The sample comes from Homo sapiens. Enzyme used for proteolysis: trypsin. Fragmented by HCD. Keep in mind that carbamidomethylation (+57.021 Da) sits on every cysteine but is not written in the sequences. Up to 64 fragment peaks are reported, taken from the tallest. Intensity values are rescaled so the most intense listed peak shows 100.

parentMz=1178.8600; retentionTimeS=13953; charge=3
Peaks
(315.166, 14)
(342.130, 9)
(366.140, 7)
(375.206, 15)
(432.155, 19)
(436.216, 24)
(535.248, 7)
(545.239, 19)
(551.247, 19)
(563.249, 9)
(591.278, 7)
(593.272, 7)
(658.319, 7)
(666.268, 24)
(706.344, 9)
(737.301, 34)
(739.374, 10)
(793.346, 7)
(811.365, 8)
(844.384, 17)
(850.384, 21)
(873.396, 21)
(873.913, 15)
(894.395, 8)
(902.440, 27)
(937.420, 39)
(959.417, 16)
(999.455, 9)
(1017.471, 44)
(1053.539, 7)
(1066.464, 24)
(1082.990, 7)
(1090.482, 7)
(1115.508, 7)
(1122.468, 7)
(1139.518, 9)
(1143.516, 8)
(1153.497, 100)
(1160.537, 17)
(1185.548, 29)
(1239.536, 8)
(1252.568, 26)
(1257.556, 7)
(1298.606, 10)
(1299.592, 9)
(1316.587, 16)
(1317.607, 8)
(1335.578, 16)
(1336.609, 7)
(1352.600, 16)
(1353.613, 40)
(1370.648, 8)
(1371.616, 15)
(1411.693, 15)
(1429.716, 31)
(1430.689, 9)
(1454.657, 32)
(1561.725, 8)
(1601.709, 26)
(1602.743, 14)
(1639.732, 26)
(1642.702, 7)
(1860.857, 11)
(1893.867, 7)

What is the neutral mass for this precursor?
3533.558 Da, calculated as (m/z − 1.00728) × 3.

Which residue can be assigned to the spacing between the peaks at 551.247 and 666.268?
The interval measures 115.021 and matches aspartate (D), residue mass 115.027.

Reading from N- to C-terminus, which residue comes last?
It is arginine (R).

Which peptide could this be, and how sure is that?
1) NLFFQCMSQTLPTSN(+0.98)YFTTVSESLADDSSSR (high)

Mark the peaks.
375.21 = b3, 436.22 = y4, 551.25 = y5, 666.27 = y6, 737.30 = y7, 793.35 = b6-17, 850.38 = y8, 937.42 = y9, 1066.46 = y10, 1082.99 = y20^2, 1139.52 = y21^2, 1153.50 = y11, 1239.54 = b10-18, 1252.57 = y12, 1257.56 = b10, 1335.58 = y13-18, 1336.61 = y13-17, 1352.60 = b11-18, 1353.61 = y13, 1370.65 = b11, 1454.66 = y14, 1601.71 = y15

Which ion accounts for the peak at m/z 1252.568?
m/z: 1252.568 | Ion: y12 | Description: the last 12 residues (VSESLADDSSSR), charge 1+

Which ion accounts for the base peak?
You are looking at y11 at m/z 1153.497, which corresponds to the last 11 residues (SESLADDSSSR), charge 1+.